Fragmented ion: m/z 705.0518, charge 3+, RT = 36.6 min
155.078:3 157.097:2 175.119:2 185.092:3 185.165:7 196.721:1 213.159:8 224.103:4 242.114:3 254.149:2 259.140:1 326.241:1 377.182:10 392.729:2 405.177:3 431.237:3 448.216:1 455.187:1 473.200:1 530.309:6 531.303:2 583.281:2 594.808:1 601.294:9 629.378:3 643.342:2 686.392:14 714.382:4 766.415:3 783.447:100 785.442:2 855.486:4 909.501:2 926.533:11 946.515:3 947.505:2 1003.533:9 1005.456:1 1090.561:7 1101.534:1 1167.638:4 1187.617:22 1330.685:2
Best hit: VLIKEGSQAPSGYPGVVQQR - 99%
Modified residues: none
Theoretical neutral mass: 2112.1328 Da
Error: +0.4 ppm
Explained intensity: 84%
Cleavages seen: 13 of 19
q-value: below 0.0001
Protein match: Vacuolar protein sorting-associated protein 35 (SMACR_01064, A0A8S8ZM29)
Residues: 546-565
Taxon: Sordaria macrospora
Neutral mass: 2112.134 Da
Annotation:
155.078 3 ?
157.097 2 internal GV
175.119 2 y1
185.092 3 internal PS
185.165 7 a2
196.721 1 ?
213.159 8 b2
224.103 4 internal PSG-H2O
242.114 3 internal PSG
254.149 2 internal PGV
259.140 1 ?
326.241 1 b3
377.182 10 ?
392.729 2 ?
405.177 3 internal PSGY
431.237 3 y3
448.216 1 ?
455.187 1 ?
473.200 1 ?
530.309 6 y4
531.303 2 ?
583.281 2 ?
594.808 1 ?
601.294 9 ?
629.378 3 y5
643.342 2 ?
686.392 14 y6
714.382 4 b14(2+)
766.415 3 y7-NH3
783.447 100 y7
785.442 2 ?
855.486 4 b8
909.501 2 b9-NH3
926.533 11 b9
946.515 3 y8
947.505 2 ?
1003.533 9 y9
1005.456 1 ?
1090.561 7 y10
1101.534 1 ?
1167.638 4 b12
1187.617 22 y11
1330.685 2 b13

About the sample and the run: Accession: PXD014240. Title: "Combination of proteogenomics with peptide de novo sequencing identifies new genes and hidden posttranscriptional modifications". The sample is from Sordaria macrospora. Sample details: strain: R19027 (wild type); genotype: wild type; genome: PRJNA391581; material: mycelium; time: 7 days; medium: BMM liquid medium; method: trypsin digestion, pH 8. The protease used was trypsin.